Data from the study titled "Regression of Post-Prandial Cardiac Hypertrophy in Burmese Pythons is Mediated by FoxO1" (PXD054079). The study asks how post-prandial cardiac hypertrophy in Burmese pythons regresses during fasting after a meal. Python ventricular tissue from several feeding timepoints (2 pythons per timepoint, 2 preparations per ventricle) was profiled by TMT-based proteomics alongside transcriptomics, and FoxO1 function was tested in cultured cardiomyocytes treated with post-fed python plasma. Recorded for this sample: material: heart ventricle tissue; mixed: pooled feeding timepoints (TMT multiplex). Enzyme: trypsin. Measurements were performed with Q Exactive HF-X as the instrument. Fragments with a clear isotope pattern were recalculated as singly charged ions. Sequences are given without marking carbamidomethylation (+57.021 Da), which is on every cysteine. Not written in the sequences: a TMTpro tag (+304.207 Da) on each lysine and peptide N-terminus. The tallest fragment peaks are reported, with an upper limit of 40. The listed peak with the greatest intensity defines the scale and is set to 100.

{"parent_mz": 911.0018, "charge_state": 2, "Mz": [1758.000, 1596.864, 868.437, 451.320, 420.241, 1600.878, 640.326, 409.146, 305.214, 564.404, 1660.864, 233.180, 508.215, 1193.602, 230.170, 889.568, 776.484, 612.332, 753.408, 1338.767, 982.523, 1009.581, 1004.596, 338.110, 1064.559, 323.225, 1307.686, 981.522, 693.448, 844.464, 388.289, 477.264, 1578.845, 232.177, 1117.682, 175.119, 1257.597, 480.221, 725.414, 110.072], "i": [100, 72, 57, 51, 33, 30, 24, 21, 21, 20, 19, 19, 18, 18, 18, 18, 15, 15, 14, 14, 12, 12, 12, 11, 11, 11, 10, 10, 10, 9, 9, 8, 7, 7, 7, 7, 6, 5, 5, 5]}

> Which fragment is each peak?
y1	451.32
y2	564.40
y3	693.45
b1	420.24
b2	477.26
b3	640.33
b4	753.41
b5	868.44
b6	981.52
b8	1257.60
y4-CH4SO	776.48
y5-CH4SO	889.57
y6-CH4SO	1004.60
y7-CH4SO	1117.68
b7-CH4SO	1064.56
b8-CH4SO	1193.60
a3	612.33
a4	725.41
tag ion	305.21
b6 13C	982.52

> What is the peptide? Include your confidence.
DGYIDLM(+15.99)ELK, probability 0.99

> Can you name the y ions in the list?
y1, y2 and y3.

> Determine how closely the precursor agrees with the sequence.
Referenced to the computed m/z of 911.0016, the error is +0.2 ppm.